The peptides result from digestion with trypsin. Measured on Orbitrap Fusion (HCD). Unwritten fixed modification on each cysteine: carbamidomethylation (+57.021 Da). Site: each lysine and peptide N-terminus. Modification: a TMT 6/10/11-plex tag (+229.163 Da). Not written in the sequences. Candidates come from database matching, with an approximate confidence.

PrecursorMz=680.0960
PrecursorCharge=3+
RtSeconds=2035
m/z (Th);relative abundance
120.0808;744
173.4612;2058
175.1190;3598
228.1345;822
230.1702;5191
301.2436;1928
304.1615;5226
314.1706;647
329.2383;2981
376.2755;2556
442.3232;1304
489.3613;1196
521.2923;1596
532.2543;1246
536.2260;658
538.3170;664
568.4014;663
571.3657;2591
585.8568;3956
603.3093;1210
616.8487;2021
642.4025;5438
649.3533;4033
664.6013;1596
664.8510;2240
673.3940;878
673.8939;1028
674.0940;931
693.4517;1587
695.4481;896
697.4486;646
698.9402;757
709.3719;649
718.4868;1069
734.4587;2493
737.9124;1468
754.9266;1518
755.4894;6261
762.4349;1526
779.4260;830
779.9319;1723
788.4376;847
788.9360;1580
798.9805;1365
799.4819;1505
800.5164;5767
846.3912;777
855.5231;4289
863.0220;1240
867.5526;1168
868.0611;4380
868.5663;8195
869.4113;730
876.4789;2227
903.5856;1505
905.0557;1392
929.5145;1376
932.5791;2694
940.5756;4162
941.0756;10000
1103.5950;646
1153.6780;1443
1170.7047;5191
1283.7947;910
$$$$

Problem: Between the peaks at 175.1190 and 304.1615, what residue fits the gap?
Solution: The separation is 129.0425, consistent with glutamate (E) at residue mass 129.0426.

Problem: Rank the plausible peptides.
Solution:
* VLEALLPLKGLEER, 0.99

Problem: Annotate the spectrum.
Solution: {"y1+": 175.1190, "tag ion": 230.1702, "a1+": 301.2436, "y2+": 304.1615, "int(LEA)": 314.1706, "b1+": 329.2383, "b2+": 442.3232, "int(PLK)": 568.4014, "b3+": 571.3657, "y8++": 585.8568, "y5+": 603.3093, "b4+": 642.4025, "precursor-H2O+++": 674.0940, "y10++": 698.9402, "b9++": 718.4868, "y11++": 734.4587, "b5+": 755.4894, "y12++": 798.9805, "y12++ iso1": 799.4819, "y13++": 855.5231, "int(PLKGLE)": 867.5526, "b12++": 868.0611, "b6+": 868.5663, "b13++": 932.5791, "y8-NH3+": 1153.6780, "y8+": 1170.7047, "y9+": 1283.7947}

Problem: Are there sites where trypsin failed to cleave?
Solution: Missed cleavages: 1; C-terminal to K9.